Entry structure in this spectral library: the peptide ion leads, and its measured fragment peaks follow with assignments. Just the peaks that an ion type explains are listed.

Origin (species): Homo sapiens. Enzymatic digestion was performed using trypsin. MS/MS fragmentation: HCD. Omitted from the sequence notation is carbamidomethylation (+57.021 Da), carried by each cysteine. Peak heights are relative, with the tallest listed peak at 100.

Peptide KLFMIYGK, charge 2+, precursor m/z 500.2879
120.081: I = 24 [imm. F]
129.102: I = 100 [y1-H2O]
130.086: I = 10 [y1-NH3]
136.075: I = 16 [imm. Y]
147.113: I = 15 [y1]
186.123: I = 9 [y2-H2O]
204.134: I = 22 [y2]
224.175: I = 5 [b2-H2O]
225.159: I = 4 [b2-NH3]
233.165: I = 4 [int LF-CO]
242.186: I = 5 [b2]
261.159: I = 10 [int LF]
279.116: I = 12 [int FM]
367.197: I = 39 [y3]
392.199: I = 18 [int LFM]
480.281: I = 13 [y4]
491.774: I = 8 [prec-NH3++]
492.277: I = 9 [prec-NH3++ 13C]
505.282: I = 5 [int LFMI]
611.320: I = 10 [y5]
633.377: I = 5 [b5]
758.389: I = 44 [y6]
871.470: I = 25 [y7]
Confidence: 99%

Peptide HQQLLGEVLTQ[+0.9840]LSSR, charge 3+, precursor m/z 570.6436
175.119: I = 14 [y1]
187.071: I = 14 [int GE]
197.128: I = 5 [int LT-H2O]
215.138: I = 5 [int LT]
349.183: I = 18 [y3]
462.267: I = 34 [y4]
507.267: I = 22 [b4]
591.308: I = 43 [y5]
620.353: I = 30 [b5]
677.370: I = 19 [b6]
692.357: I = 100 [y6]
787.431: I = 11 [y7-H2O]
805.440: I = 49 [y7]
806.415: I = 84 [b7]
904.511: I = 11 [y8]
905.482: I = 45 [b8]
Confidence: 99%

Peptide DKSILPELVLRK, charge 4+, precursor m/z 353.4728
129.102: I = 3 [y1-H2O]
226.119: I = 4 [b2-H2O]
227.103: I = 19 [b2-NH3]
244.130: I = 5 [b2]
285.521: I = 23 [y7+++]
303.214: I = 2 [y2]
313.152: I = 5 [b3-H2O]
314.730: I = 2 [y5++]
331.160: I = 3 [b3]
340.188: I = 6 [int LPE]
370.245: I = 4 [y6-H2O++]
379.250: I = 3 [y6++]
416.250: I = 5 [a4]
416.300: I = 7 [y3]
426.236: I = 12 [b4-H2O]
427.778: I = 100 [y7++]
439.255: I = 2 [int PELV]
444.246: I = 47 [b4]
515.368: I = 12 [y4]
628.452: I = 31 [y5]
739.485: I = 2 [y6-H2O]
757.494: I = 20 [y6]
Confidence: 99%